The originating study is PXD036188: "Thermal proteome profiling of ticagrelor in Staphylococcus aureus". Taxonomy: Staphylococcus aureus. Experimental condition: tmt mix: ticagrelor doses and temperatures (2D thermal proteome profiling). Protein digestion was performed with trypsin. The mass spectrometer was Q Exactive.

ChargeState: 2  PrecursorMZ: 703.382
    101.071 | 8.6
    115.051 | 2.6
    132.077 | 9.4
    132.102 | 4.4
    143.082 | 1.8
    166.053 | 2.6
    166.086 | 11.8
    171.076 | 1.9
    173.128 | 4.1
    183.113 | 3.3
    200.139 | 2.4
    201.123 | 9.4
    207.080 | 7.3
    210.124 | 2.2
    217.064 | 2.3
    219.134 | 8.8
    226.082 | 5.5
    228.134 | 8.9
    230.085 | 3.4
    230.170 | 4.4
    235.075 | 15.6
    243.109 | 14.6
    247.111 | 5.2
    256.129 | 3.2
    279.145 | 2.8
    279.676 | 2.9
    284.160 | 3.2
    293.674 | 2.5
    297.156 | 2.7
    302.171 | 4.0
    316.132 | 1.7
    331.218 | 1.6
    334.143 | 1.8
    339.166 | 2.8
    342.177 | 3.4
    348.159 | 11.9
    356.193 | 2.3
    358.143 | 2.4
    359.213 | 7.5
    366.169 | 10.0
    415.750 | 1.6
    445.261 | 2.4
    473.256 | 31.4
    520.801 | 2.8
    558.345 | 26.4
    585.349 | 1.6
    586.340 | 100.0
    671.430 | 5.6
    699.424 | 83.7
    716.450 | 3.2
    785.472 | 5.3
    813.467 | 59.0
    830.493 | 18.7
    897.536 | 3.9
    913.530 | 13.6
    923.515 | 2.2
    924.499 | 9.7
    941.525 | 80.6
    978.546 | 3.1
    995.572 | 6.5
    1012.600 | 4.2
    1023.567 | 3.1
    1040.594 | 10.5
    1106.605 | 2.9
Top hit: [TMT6plex]-ENILNQVM[Oxidation]SL, secure
Modifications: a TMT 6/10/11-plex tag on the N-terminus and oxidation on M8
Elemental formula: C57[13C]4H105N14[15N]O20S
Calculated mass: 1404.7486 Da
Backbone bonds with an ion: 9 of 9
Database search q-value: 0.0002
Protein match: Transketolase (tkt, P66962)
Observed mass: 1404.749 Da
Residues whose order the peaks leave open: none
Assignments: b3 = 586.340; b4 = 699.424; b6 = 941.525; b5 = 813.467; b2 = 473.256; a3 = 558.345; int. M[Oxidation]S = 235.075; int. NQ = 243.109; a6 = 913.530; y3-H2O = 348.159; b7 = 1040.594; y3 = 366.169; b6-NH3 = 924.499; y2-H2O = 201.123; int. NI = 228.134; y2 = 219.134; imm Q = 101.071; b1 = 359.213; int. M[Oxidation]S-CO = 207.080; a4 = 671.430; a5 = 785.472; int. VM[Oxidation] = 247.111; whole tag = 230.170; y1 = 132.102; a7 = 1012.600; y3-CH4SO = 302.171; int. NQV = 342.177; b7-NH3 = 1023.567; a2 = 445.261; int. NI-CO = 200.139; int. M[Oxidation]S-H2O = 217.064; int. LNQ = 356.193; b6-H2O = 923.515; int. VM[Oxidation]S = 334.143; int. VM[Oxidation]S-H2O = 316.132; a1 = 331.218